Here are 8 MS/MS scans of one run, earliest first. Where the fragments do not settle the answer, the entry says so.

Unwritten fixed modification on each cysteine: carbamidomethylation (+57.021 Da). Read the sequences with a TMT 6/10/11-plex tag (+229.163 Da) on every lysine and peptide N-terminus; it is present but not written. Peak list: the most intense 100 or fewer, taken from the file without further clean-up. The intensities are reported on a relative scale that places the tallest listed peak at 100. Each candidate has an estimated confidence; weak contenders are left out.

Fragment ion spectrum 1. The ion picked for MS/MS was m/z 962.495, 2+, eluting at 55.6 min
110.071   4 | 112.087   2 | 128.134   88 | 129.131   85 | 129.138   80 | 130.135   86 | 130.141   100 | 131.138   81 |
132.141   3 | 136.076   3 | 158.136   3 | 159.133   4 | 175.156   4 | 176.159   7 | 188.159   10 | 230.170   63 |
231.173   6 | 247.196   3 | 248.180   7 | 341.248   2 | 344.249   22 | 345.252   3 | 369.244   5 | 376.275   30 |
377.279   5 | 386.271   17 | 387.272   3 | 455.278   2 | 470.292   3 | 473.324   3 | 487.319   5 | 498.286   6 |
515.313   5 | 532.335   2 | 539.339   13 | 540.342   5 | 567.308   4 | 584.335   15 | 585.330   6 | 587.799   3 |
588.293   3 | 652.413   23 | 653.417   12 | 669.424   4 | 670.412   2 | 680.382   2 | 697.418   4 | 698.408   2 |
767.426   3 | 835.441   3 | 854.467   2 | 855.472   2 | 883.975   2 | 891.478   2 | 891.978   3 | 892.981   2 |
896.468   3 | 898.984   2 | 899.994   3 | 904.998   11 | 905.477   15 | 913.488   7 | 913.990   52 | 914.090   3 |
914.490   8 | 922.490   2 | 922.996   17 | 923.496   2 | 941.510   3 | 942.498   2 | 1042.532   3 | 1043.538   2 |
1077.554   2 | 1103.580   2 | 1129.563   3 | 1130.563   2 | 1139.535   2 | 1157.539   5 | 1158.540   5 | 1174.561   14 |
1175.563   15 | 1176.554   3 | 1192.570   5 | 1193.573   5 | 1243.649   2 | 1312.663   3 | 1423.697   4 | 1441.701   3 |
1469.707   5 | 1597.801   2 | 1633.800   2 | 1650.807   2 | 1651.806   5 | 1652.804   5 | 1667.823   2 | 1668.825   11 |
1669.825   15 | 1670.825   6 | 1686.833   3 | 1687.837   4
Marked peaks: [(376.275, "y1 +K"), (539.339, "y2 +Y"), (941.510, "y6"), (386.271, "b1 +R"), (515.313, "b2 +E"), (1157.539, "b8"), (498.286, "b2-NH3"), (584.335, "b3-H2O"), (697.418, "b4-H2O"), (698.408, "b4-NH3"), (1139.535, "b8-H2O"), (587.799, "b9-H3PO4^2+"), (487.319, "a2"), (112.087, "Imm-R-NH3"), (136.076, "Imm-Y"), (230.170, "whole tag"), (128.134, "reporter ion"), (129.131, "reporter ion"), (129.138, "reporter ion"), (130.135, "reporter ion"), (130.141, "reporter ion"), (131.138, "reporter ion"), (132.141, "reporter ion iso1"), (231.173, "whole tag iso1"), (377.279, "y1 iso1"), (387.272, "b1 iso1"), (540.342, "y2 iso1"), (1158.540, "b8 iso1")]
Peptide call: RESLST(+79.97)SSDLYK [medium, 70%] / RESLS(+79.97)TSSDLYK [very low, 20%] / RES(+79.97)LSTSSDLYK [very low, 5%]
The site of the modification is ambiguous.

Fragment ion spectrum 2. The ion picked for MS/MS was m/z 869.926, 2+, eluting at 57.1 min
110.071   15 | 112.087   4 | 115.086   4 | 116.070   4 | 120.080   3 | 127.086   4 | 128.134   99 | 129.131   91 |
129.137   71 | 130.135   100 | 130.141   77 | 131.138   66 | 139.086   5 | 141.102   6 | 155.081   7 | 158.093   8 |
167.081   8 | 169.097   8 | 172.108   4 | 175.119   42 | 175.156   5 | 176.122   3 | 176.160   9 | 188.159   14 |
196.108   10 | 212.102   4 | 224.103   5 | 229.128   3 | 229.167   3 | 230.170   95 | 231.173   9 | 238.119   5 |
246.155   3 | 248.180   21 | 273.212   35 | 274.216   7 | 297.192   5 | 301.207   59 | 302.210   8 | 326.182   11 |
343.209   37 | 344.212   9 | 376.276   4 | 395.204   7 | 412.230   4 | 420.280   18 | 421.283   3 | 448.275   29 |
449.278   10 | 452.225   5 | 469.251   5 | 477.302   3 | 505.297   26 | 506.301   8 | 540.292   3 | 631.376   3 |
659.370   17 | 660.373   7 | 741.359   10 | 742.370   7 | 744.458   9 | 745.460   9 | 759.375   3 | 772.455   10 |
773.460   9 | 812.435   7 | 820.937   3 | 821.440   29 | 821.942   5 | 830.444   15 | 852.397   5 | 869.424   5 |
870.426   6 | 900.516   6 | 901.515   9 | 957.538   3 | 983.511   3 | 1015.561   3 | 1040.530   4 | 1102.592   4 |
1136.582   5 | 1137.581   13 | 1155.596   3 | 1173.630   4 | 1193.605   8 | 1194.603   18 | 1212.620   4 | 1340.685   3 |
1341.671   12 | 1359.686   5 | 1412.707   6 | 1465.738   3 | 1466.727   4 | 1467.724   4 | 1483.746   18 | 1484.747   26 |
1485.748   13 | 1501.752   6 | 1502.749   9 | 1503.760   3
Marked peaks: [(175.119, "y1 +R"), (246.155, "y2 +A"), (343.209, "y3 +P"), (301.207, "b1 +A"), (448.275, "b2 +F"), (505.297, "b3 +G"), (659.370, "b5 +PG"), (772.455, "b6 +L"), (900.516, "b7 +Q"), (957.538, "b8 +G"), (158.093, "y1-NH3"), (229.128, "y2-NH3"), (326.182, "y3-NH3"), (412.230, "y4-H3PO4"), (469.251, "y5-H3PO4"), (540.292, "y6-H3PO4"), (741.359, "y9-H3PO4"), (1136.582, "y13-H3PO4"), (1193.605, "y14-H3PO4"), (1155.596, "b11-NH3"), (1212.620, "b12-NH3"), (273.212, "a1"), (420.280, "a2"), (477.302, "a3"), (631.376, "a5"), (744.458, "a6"), (820.937, "precursor-H3PO4^2+"), (127.086, "internal GP-CO"), (141.102, "internal PA-CO"), (155.081, "internal GP"), (169.097, "internal PA"), (212.102, "internal GPG"), (112.087, "Imm-R-NH3"), (120.080, "Imm-F"), (230.170, "whole tag"), (128.134, "reporter ion"), (129.131, "reporter ion"), (129.137, "reporter ion"), (130.135, "reporter ion"), (130.141, "reporter ion"), (131.138, "reporter ion"), (176.122, "y1 iso1"), (231.173, "whole tag iso1"), (274.216, "a1 iso1"), (302.210, "b1 iso1"), (344.212, "y3 iso1"), (421.283, "a2 iso1"), (449.278, "b2 iso1"), (506.301, "b3 iso1"), (660.373, "b5 iso1"), (745.460, "a6 iso1"), (773.460, "b6 iso1")]
Peptide call: AFGPGLQGGSAGS(+79.97)PAR [high, 99%]
Theoretical neutral mass: 1737.8402 Da | Order taken from the database: P4-G5, G9-S13

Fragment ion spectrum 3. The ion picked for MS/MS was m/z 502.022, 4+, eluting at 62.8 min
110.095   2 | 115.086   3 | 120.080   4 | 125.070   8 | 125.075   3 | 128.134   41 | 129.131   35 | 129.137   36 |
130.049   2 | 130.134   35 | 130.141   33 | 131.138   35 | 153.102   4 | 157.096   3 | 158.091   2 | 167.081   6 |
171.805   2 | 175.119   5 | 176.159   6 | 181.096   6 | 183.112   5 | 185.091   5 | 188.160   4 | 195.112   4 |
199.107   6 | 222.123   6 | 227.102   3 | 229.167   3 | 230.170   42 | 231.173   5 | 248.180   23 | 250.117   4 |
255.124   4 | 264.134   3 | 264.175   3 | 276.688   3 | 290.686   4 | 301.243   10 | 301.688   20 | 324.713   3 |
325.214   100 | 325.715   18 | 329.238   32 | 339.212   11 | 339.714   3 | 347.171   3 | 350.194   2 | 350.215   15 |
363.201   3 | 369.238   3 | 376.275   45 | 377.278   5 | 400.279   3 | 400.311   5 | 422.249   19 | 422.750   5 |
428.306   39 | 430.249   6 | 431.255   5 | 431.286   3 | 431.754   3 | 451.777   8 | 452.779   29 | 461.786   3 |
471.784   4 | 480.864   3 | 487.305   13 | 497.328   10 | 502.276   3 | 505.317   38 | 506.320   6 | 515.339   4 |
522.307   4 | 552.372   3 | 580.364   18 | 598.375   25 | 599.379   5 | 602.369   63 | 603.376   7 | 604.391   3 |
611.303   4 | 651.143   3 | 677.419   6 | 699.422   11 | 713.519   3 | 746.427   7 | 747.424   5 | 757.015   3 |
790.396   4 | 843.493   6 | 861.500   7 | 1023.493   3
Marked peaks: [(376.275, "y1 +K"), (505.317, "y2 +E"), (602.369, "y3 +P"), (301.688, "y3^2+"), (699.422, "y4 +P"), (350.215, "y4^2+"), (329.238, "b1 +V"), (428.306, "b2 +V"), (515.339, "b3 +S"), (487.305, "y2-H2O"), (497.328, "b3-H2O"), (598.375, "b4-H3PO4"), (301.243, "a1"), (400.311, "a2"), (157.096, "internal PS-CO"), (167.081, "internal PS-H2O"), (185.091, "internal PS"), (195.112, "internal PP"), (199.107, "internal EP-CO"), (227.102, "internal EP"), (611.303, "internal PPSVTE"), (230.170, "whole tag"), (128.134, "reporter ion"), (129.131, "reporter ion"), (129.137, "reporter ion"), (130.134, "reporter ion"), (130.141, "reporter ion"), (131.138, "reporter ion"), (231.173, "whole tag iso1"), (377.278, "y1 iso1"), (506.320, "y2 iso1"), (599.379, "b4-H3PO4 iso1"), (603.376, "y3 iso1")]
Peptide call: VVST(+79.97)PPSVTEPPEK [fairly high, 85%] / VVSTPPS(+79.97)VTEPPEK [very low, 5%]
The site of the modification is ambiguous.
Theoretical neutral mass: 2004.0586 Da | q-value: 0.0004 | Order taken from the database: T4-E10

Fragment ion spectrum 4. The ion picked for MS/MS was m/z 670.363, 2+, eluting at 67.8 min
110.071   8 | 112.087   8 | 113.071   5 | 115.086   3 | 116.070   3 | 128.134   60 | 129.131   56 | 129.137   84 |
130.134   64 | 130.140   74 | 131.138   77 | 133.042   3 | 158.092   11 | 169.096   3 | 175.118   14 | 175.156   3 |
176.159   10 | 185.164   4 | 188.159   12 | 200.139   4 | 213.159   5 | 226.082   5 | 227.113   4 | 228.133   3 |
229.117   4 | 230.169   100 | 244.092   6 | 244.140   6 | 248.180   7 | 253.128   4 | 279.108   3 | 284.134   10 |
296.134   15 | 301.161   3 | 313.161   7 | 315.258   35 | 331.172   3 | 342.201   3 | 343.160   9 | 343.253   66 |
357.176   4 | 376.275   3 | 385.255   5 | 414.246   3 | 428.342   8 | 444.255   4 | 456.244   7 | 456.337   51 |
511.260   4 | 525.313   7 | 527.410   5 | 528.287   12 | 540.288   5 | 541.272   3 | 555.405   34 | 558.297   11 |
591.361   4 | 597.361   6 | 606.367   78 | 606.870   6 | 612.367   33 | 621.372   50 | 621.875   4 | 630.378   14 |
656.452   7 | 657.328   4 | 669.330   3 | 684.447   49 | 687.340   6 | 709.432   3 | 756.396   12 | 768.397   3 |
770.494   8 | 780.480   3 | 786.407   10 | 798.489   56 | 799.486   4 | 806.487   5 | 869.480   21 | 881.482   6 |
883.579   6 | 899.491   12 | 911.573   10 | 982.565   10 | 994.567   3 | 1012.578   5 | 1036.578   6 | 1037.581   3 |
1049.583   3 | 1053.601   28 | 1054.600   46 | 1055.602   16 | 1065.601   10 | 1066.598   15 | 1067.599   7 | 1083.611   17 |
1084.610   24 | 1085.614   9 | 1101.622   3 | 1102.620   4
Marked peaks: [(175.118, "y1 +R"), (343.253, "b1 +L"), (456.337, "b2 +I"), (555.405, "b3 +V"), (684.447, "b4 +E"), (798.489, "b5 +N"), (911.573, "b6 +L"), (158.092, "y1-NH3"), (244.140, "y2-H3PO4"), (331.172, "y3-H3PO4"), (444.255, "y4-H3PO4"), (558.297, "y5-H3PO4"), (687.340, "y6-H3PO4"), (786.407, "y7-H3PO4"), (899.491, "y8-H3PO4"), (780.480, "b5-H2O"), (315.258, "a1"), (428.342, "a2"), (527.410, "a3"), (656.452, "a4"), (770.494, "a5"), (883.579, "a6"), (621.372, "precursor-H3PO4^2+"), (342.201, "internal IVE"), (343.160, "internal VEN"), (357.176, "internal ENL"), (456.244, "internal IVEN"), (112.087, "Imm-R-NH3"), (230.169, "whole tag"), (128.134, "reporter ion"), (129.131, "reporter ion"), (129.137, "reporter ion"), (130.134, "reporter ion"), (130.140, "reporter ion"), (131.138, "reporter ion"), (621.875, "precursor-H3PO4^2+ iso1"), (799.486, "b5 iso1")]
Peptide call: LIVENLSS(+79.97)R [fairly high, 90%] / LIVENLS(+79.97)SR [very low, 10%]
The site of the modification is ambiguous.
Theoretical neutral mass: 1338.7111 Da | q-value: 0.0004 | Order taken from the database: S7-S8

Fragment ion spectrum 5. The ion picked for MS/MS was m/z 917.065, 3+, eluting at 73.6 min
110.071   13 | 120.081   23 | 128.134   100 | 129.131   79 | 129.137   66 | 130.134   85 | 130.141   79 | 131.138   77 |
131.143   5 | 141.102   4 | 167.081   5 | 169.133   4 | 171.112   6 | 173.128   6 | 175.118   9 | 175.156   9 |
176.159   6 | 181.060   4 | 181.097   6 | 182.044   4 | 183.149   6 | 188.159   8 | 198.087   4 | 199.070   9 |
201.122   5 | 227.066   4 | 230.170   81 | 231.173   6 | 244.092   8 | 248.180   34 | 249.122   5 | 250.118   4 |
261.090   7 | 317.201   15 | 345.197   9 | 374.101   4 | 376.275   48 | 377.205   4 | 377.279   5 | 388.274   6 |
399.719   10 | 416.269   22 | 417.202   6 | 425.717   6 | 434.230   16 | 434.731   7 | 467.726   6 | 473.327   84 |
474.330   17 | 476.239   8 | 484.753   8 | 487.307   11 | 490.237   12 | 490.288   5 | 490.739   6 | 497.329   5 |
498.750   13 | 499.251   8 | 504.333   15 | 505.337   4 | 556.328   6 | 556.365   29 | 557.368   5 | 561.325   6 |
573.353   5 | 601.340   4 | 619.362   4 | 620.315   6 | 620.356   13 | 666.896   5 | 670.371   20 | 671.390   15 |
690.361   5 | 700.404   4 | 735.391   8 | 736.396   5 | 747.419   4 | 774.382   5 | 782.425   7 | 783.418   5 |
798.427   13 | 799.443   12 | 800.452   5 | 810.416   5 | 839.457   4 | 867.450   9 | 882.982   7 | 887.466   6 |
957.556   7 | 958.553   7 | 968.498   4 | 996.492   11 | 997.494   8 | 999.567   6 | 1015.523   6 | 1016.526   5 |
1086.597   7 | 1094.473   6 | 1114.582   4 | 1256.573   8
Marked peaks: [(376.275, "y1 +K"), (473.327, "y2 +P"), (620.356, "y3 +M(+15.99)"), (735.391, "y4 +D"), (317.201, "b1 +S"), (416.269, "b2 +V"), (487.307, "b3 +A"), (556.365, "y3-CH4SO"), (671.390, "y4-CH4SO"), (999.567, "y7-CH4SO"), (1086.597, "y8-CH4SO"), (556.328, "b4-H3PO4"), (670.371, "b5-H3PO4"), (798.427, "b6-H3PO4"), (1094.473, "b8-H3PO4"), (388.274, "a2"), (120.081, "Imm-F"), (230.170, "whole tag"), (128.134, "reporter ion"), (129.131, "reporter ion"), (129.137, "reporter ion"), (130.134, "reporter ion"), (130.141, "reporter ion"), (131.138, "reporter ion"), (131.143, "reporter ion"), (231.173, "whole tag iso1"), (377.279, "y1 iso1"), (474.330, "y2 iso1"), (557.368, "y3-CH4SO iso1"), (736.396, "y4 iso1")]
Peptide call: SVAS(+79.97)NQS(+79.97)EMEFSSLQDM(+15.99)PK [medium, 70%] / SVAS(+79.97)NQSEMEFS(+79.97)SLQDM(+15.99)PK [very low, 15%] / SVAS(+79.97)NQSEMEFSS(+79.97)LQDM(+15.99)PK [very low, 15%]
The site of the modification is ambiguous.

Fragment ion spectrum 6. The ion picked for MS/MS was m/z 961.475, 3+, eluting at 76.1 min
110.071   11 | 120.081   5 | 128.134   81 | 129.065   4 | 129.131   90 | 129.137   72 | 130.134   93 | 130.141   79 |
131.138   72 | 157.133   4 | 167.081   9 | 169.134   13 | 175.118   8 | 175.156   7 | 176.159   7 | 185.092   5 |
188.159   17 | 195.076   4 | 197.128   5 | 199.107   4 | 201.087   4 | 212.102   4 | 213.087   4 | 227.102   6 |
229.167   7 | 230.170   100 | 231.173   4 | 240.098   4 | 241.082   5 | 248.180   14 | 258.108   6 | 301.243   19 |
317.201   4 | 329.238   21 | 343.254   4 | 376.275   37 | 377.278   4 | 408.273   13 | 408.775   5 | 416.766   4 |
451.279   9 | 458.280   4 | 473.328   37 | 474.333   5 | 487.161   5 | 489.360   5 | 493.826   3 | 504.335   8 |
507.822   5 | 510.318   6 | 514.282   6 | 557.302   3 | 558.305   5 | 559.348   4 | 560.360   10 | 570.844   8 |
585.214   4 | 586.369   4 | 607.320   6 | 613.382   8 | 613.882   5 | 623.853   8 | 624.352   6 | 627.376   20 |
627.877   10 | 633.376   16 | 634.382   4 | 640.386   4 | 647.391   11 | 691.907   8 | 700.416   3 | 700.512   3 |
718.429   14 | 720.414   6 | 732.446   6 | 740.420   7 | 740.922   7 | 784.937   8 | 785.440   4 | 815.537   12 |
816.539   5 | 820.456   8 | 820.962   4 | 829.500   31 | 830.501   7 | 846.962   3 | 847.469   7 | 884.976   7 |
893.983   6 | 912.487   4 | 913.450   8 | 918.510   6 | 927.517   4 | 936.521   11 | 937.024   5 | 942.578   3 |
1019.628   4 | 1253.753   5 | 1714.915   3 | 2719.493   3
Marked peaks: [(376.275, "y1 +K"), (473.328, "y2 +P"), (560.360, "y3 +S"), (647.391, "y4 +S"), (718.429, "y5 +A"), (847.469, "y6 +E"), (918.510, "y7 +A"), (317.201, "b1 +S"), (416.766, "b4^2+ +SKA"), (700.416, "y5-H2O"), (451.279, "b5-H3PO4^2+"), (507.822, "b6-H3PO4^2+"), (230.170, "whole tag"), (128.134, "reporter ion"), (129.131, "reporter ion"), (129.137, "reporter ion"), (130.134, "reporter ion"), (130.141, "reporter ion"), (131.138, "reporter ion"), (231.173, "whole tag iso1"), (377.278, "y1 iso1"), (474.333, "y2 iso1")]
Peptide call: SSKAS(+79.97)LGS(+79.97)LEGEAEAEASSPK [medium, 70%] / SS(+79.97)KASLGS(+79.97)LEGEAEAEASSPK [very low, 30%]
The site of the modification is ambiguous.

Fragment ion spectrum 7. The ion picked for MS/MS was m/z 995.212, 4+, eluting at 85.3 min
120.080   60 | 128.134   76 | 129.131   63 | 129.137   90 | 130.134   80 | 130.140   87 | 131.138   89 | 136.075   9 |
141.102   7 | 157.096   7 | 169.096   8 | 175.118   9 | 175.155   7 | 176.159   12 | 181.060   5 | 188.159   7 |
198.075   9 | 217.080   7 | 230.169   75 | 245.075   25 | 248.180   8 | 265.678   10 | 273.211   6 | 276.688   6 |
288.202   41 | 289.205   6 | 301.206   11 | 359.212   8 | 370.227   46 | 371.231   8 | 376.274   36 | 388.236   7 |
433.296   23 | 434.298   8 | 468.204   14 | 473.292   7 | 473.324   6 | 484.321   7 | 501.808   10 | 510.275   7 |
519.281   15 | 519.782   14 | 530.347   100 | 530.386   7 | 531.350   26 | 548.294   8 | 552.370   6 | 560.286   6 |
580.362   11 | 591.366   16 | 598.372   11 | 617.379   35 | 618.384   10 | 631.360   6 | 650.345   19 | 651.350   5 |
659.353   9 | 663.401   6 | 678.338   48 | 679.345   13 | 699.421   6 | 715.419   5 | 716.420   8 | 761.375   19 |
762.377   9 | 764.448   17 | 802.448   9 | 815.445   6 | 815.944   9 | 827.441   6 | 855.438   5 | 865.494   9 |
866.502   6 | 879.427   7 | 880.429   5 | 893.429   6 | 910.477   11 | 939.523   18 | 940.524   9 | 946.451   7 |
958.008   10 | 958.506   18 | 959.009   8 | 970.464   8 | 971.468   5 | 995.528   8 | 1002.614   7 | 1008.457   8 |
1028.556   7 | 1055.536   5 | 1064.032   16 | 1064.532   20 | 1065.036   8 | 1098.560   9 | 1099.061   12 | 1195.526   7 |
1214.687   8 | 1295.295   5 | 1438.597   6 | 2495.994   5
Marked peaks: [(376.274, "y1 +K"), (433.296, "y2 +G"), (530.347, "y3 +P"), (265.678, "y3^2+"), (617.379, "y4 +S"), (764.448, "y5 +F"), (865.494, "y6 +T"), (1028.556, "y7 +Y"), (815.445, "y10^2+ +KDE"), (958.008, "y13^2+ +GLD"), (301.206, "b1 +A"), (468.204, "b2 +S(+79.97)"), (678.338, "b4 +PI"), (893.429, "b6 +TN"), (1008.457, "b7 +D"), (1438.597, "b11"), (1098.560, "y16-H3PO4^2+"), (370.227, "b2-H3PO4"), (580.362, "b4-H3PO4"), (761.375, "b5-H2O"), (910.477, "b7-H3PO4"), (273.211, "a1"), (650.345, "a4"), (217.080, "internal ED-CO"), (245.075, "internal ED"), (473.292, "internal DK"), (120.080, "Imm-F"), (136.075, "Imm-Y"), (230.169, "whole tag"), (128.134, "reporter ion"), (129.131, "reporter ion"), (129.137, "reporter ion"), (130.134, "reporter ion"), (130.140, "reporter ion"), (131.138, "reporter ion"), (371.231, "b2-H3PO4 iso1"), (434.298, "y2 iso1"), (531.350, "y3 iso1"), (618.384, "y4 iso1"), (651.350, "a4 iso1"), (679.345, "b4 iso1"), (762.377, "b5-H2O iso1"), (815.944, "y10^2+ iso1"), (866.502, "y6 iso1"), (958.506, "y13^2+ iso1"), (959.009, "y13^2+ iso2"), (1099.061, "y16-H3PO4^2+ iso1")]
Peptide call: AS(+79.97)PITNDGEDEFVPS(+79.97)DGLDKDEYTFSPGK [high, 99%]
Theoretical neutral mass: 3976.8153 Da | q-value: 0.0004 | Order taken from the database: P3-I4, T5-N6, G8-E11, F12-D16, G17-D19, K20-E22

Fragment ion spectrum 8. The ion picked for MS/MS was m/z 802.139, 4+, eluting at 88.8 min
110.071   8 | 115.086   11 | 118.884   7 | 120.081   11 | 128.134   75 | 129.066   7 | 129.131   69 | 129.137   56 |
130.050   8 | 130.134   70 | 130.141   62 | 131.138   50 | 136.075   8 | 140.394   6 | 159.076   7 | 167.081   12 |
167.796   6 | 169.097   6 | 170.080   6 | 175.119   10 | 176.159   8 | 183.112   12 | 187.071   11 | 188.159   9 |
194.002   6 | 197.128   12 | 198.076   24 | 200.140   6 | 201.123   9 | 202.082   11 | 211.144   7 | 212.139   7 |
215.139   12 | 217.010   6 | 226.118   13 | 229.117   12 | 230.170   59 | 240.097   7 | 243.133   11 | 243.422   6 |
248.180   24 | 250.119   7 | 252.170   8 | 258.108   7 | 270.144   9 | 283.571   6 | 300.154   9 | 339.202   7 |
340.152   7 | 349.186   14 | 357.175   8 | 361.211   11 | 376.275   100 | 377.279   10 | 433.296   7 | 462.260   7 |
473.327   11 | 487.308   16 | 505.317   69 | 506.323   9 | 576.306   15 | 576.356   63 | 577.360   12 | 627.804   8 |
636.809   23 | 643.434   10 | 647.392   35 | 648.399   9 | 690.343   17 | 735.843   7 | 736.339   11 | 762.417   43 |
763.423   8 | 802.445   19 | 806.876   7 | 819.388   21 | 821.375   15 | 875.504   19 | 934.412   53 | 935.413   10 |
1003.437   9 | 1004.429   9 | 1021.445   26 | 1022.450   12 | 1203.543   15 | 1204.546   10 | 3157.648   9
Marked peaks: [(376.275, "y1 +K"), (505.317, "y2 +E"), (576.356, "y3 +A"), (647.392, "y4 +A"), (762.417, "y5 +D"), (875.504, "y6 +L"), (361.211, "b1 +M"), (462.260, "b2 +T"), (576.306, "b3 +N"), (690.343, "b4 +N"), (819.388, "b5 +E"), (934.412, "b6 +D"), (1021.445, "b7 +S"), (487.308, "y2-H2O"), (1003.437, "b7-H2O"), (1203.543, "b9-H3PO4"), (159.076, "internal DA-CO"), (183.112, "internal SL-H2O"), (187.071, "internal DA"), (197.128, "internal TL-H2O"), (201.123, "internal SL"), (202.082, "internal SN"), (215.139, "internal TL"), (229.117, "internal LD"), (243.133, "internal LE"), (258.108, "internal DAA"), (300.154, "internal LDA"), (357.175, "internal NLE"), (230.170, "whole tag"), (128.134, "reporter ion"), (129.131, "reporter ion"), (129.137, "reporter ion"), (130.134, "reporter ion"), (130.141, "reporter ion"), (131.138, "reporter ion"), (377.279, "y1 iso1"), (506.323, "y2 iso1"), (577.360, "y3 iso1"), (648.399, "y4 iso1"), (763.423, "y5 iso1"), (935.413, "b6 iso1"), (1022.450, "b7 iso1"), (1204.546, "b9-H3PO4 iso1")]
Peptide call: MTNNEDSLS(+79.97)PTSSTLSNLELDAAEK [medium, 70%] / MTNNEDSLSPTS(+79.97)STLSNLELDAAEK [very low, 5%] / MTNNEDSLSPTSSTLS(+79.97)NLELDAAEK [very low, 5%] / MTNNEDSLSPTSS(+79.97)TLSNLELDAAEK [very low, 5%]
The site of the modification is ambiguous.

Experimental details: Organism of origin: Homo sapiens. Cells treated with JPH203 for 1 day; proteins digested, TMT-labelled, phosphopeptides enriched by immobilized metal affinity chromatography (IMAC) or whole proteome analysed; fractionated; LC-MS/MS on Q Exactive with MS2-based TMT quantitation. Sample conditions: strain: KKU-213; material: biliary tract cancer cells; extract: IMAC phosphopeptide enrichment. Enzyme: trypsin. Instrument = Q Exactive.